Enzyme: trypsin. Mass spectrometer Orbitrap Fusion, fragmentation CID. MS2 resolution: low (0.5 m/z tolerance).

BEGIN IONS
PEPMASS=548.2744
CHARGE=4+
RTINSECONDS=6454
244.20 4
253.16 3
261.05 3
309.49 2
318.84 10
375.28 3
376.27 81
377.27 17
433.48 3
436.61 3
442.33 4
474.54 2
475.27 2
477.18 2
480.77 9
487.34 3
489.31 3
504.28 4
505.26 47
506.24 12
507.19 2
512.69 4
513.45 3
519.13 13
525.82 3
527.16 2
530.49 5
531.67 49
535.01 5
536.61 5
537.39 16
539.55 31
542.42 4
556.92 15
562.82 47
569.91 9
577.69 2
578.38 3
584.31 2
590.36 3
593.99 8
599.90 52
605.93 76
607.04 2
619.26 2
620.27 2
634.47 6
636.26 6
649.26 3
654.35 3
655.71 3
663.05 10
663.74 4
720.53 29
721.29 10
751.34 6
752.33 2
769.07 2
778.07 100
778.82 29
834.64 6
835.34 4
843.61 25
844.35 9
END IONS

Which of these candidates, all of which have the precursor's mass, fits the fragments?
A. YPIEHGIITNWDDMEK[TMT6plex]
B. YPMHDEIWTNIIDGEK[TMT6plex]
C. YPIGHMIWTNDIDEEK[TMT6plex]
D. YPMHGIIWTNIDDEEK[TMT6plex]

Option A. Matching b and y ions: 19 for A, 8 for B, 12 for C and 13 for D.

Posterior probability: 99%
Assigned peaks:
- b2+, 261.05
- y3++, 318.84
- y1+, 376.27
- y1+ 13C, 377.27
- y2+, 505.26
- y2+ 13C, 506.24
- b10++, 569.91
- y3+, 636.26
- b11++, 663.05
- b12++, 720.53
- y4+, 751.34
- y4+ 13C, 752.33
- b13++, 778.07
- b14++, 843.61
- y12++, 844.35